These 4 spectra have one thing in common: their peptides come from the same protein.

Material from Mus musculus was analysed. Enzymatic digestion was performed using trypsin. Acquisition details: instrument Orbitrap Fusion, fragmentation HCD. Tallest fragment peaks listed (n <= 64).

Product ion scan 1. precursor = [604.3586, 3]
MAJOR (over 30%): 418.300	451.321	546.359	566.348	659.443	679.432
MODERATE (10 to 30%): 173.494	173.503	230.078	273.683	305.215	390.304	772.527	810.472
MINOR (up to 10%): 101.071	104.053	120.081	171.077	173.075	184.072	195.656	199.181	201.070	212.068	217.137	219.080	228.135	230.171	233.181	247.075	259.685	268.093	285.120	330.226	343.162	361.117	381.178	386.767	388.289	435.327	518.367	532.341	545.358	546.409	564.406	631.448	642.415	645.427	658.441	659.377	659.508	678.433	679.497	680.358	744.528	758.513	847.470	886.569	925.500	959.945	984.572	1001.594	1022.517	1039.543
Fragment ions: 451.321 -> y1 +K[+304.2071]; 566.348 -> y2 +D; 679.432 -> y3 +L; 810.472 -> y4 +M; 925.500 -> y5 +N[+0.9840]; 1039.543 -> y6 +N; 418.300 -> b1 +[+304.2071]-I; 546.359 -> b2 +Q; 659.443 -> b3 +L; 772.527 -> b4 +I; 886.569 -> b5 +N; 1001.594 -> b6 +N[+0.9840]; 1022.517 -> y6-NH3; 642.415 -> b3-NH3; 984.572 -> b6-NH3; 390.304 -> a1; 518.367 -> a2; 631.448 -> a3; 744.528 -> a4; 219.080 -> internal N[+0.9840]M-CO; 228.135 -> internal IN; 230.078 -> internal NN[+0.9840]; 247.075 -> internal N[+0.9840]M; 343.162 -> internal INN[+0.9840]; 361.117 -> internal NN[+0.9840]M; 101.071 -> imm(Q); 104.053 -> imm(M); 305.215 -> whole tag
Ranking:
1. [+304.2071]-IQLINN[+0.9840]MLDK[+304.2071] - 99%

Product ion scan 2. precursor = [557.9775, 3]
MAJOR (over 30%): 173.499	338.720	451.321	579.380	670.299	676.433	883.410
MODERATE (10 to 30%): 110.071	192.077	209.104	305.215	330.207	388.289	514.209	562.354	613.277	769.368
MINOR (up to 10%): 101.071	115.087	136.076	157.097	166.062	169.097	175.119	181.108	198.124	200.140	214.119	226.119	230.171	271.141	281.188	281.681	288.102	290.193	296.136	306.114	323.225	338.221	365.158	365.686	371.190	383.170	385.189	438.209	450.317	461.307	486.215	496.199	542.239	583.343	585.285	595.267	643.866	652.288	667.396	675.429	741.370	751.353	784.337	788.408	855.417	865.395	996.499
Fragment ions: 451.321 -> y1 +K[+304.2071]; 579.380 -> y2 +Q; 290.193 -> y2++; 676.433 -> y3 +P; 338.720 -> y3++; 209.104 -> b2 +AH; 296.136 -> b3 +S; 383.170 -> b4 +S; 514.209 -> b5 +M; 613.277 -> b6 +V; 670.299 -> b7 +G; 769.368 -> b8 +V; 385.189 -> b8++; 883.410 -> b9 +N; 996.499 -> b10 +L; 562.354 -> y2-NH3; 281.681 -> y2-NH3++; 330.207 -> y3-NH3++; 365.158 -> b4-H2O; 496.199 -> b5-H2O; 595.267 -> b6-H2O; 652.288 -> b7-H2O; 751.353 -> b8-H2O; 865.395 -> b9-H2O; 181.108 -> a2; 486.215 -> a5; 585.285 -> a6; 741.370 -> a8; 855.417 -> a9; 157.097 -> internal VG; 198.124 -> internal PQ-CO; 214.119 -> internal VN; 226.119 -> internal PQ; 271.141 -> internal GVN; 288.102 -> internal SSM-H2O; 306.114 -> internal SSM; 101.071 -> imm(Q); 110.071 -> imm(H); 305.215 -> whole tag
Ranking:
1. AHSSMVGVNLPQK[+304.2071] - 99%

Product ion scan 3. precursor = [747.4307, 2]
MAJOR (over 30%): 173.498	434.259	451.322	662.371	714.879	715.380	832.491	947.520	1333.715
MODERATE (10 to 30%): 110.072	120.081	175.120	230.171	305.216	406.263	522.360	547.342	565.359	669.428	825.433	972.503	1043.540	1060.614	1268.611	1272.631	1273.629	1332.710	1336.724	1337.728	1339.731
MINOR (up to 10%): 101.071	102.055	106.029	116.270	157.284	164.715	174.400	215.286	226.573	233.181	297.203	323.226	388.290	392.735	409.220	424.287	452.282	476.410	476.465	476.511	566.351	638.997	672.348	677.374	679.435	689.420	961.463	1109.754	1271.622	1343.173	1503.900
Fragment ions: 451.322 -> y1 +K[+304.2071]; 522.360 -> y2 +A; 669.428 -> y3 +F; 832.491 -> y4 +Y; 947.520 -> y5 +N[+0.9840]; 1060.614 -> y6 +L; 434.259 -> b1 +[+304.2071]-E; 547.342 -> b2 +L; 662.371 -> b3 +N[+0.9840]; 825.433 -> b4 +Y; 972.503 -> b5 +F; 1043.540 -> b6 +A; 406.263 -> a1; 102.055 -> imm(E); 120.081 -> imm(F); 305.216 -> whole tag
Ranking:
1. [+304.2071]-ELN[+0.9840]YFAK[+304.2071] - 99%

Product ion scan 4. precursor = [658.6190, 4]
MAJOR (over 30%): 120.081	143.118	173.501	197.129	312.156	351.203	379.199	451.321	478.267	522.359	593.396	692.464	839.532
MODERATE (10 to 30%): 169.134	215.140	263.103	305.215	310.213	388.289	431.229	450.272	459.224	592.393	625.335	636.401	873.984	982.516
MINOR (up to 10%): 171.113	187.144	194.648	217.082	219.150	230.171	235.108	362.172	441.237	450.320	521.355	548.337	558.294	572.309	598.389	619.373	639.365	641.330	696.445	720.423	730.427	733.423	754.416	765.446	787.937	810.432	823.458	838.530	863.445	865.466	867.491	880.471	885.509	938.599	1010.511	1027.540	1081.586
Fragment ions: 451.321 -> y1 +K[+304.2071]; 522.359 -> y2 +A; 636.401 -> y3 +N; 765.446 -> y4 +E; 880.471 -> y5 +D; 1027.540 -> y6 +F; 730.427 -> y7++ +K[+304.2071]; 787.937 -> y8++ +D; 823.458 -> y9++ +A; 873.984 -> y10++ +T; 215.140 -> b2 +IT; 885.509 -> b8; 619.373 -> y3-NH3; 863.445 -> y5-NH3; 1010.511 -> y6-NH3; 865.466 -> y10-NH3++; 197.129 -> b2-H2O; 310.213 -> b3-H2O; 187.144 -> a2; 312.156 -> internal PVD; 362.172 -> internal VDF; 459.224 -> internal PVDF; 558.294 -> internal PVDFV; 720.423 -> internal TADK[+304.2071]; 810.432 -> internal DK[+304.2071]FD; 120.081 -> imm(F); 305.215 -> whole tag
Ranking:
1. ITLPVDFVTADK[+304.2071]FDENAK[+304.2071] - 99%

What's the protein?
Phosphoglycerate kinase 1 (Pgk1, P09411).

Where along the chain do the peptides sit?
AHSSMVGVNLPQK (172-184), ELNYFAK (193-199), IQLINNMLDK (221-230), ITLPVDFVTADKFDENAK (280-297).

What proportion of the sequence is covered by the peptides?
Out of 417 residues, 48; that is 12%.